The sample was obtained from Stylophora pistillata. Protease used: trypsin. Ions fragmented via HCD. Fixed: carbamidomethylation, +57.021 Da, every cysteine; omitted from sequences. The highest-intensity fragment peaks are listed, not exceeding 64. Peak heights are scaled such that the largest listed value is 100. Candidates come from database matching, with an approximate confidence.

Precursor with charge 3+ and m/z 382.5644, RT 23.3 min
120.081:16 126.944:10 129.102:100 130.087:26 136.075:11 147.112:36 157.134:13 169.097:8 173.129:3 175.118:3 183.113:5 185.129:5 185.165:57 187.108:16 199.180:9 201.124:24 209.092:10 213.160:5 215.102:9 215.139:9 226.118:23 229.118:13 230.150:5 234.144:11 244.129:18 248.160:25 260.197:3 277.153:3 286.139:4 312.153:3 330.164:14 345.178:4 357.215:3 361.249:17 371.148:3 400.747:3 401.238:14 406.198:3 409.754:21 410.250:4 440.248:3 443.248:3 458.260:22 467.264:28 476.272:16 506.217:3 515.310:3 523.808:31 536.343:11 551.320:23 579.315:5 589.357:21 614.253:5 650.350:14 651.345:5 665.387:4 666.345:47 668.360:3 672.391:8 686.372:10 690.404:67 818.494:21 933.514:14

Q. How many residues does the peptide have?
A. 10 residues in total.

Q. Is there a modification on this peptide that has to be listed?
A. No.

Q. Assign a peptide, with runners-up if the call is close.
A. VLDKTLDITK 0.99

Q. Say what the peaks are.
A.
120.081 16 unassigned
126.944 10 unassigned
129.102 100 y1-H2O
130.087 26 y1-NH3
136.075 11 unassigned
147.112 36 y1
157.134 13 unassigned
169.097 8 unassigned
173.129 3 unassigned
175.118 3 unassigned
183.113 5 unassigned
185.129 5 unassigned
185.165 57 a2
187.108 16 unassigned
199.180 9 unassigned
201.124 24 int LD-CO
209.092 10 unassigned
213.160 5 b2
215.102 9 unassigned
215.139 9 int TL
226.118 23 unassigned
229.118 13 int LD
230.150 5 y2-H2O
234.144 11 unassigned
244.129 18 int DK
248.160 25 y2
260.197 3 unassigned
277.153 3 unassigned
286.139 4 unassigned
312.153 3 int TLD-H2O
330.164 14 int TLD
345.178 4 int DKT
357.215 3 int LDK
361.249 17 y3
371.148 3 unassigned
400.747 3 y7-H2O++
401.238 14 y7-NH3++
406.198 3 unassigned
409.754 21 y7++
410.250 4 unassigned
440.248 3 unassigned
443.248 3 int TLDI
458.260 22 y4-H2O
467.264 28 y8++
476.272 16 y4
506.217 3 unassigned
515.310 3 unassigned
523.808 31 y9++
536.343 11 unassigned
551.320 23 unassigned
579.315 5 unassigned
589.357 21 y5
614.253 5 unassigned
650.350 14 unassigned
651.345 5 unassigned
665.387 4 unassigned
666.345 47 unassigned
668.360 3 unassigned
672.391 8 y6-H2O
686.372 10 unassigned
690.404 67 y6
818.494 21 y7
933.514 14 y8

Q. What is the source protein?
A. Proteasome subunit alpha type (Psma4, A0A2B4RI26), residues 196 to 205.

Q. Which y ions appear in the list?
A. y1, y2, y3, y4, y5, y6, y7, y8 and y9.

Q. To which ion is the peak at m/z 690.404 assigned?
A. m/z: 690.404 | Ion: y6 | Description: the last 6 residues (TLDITK), charge 1+

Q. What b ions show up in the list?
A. b2.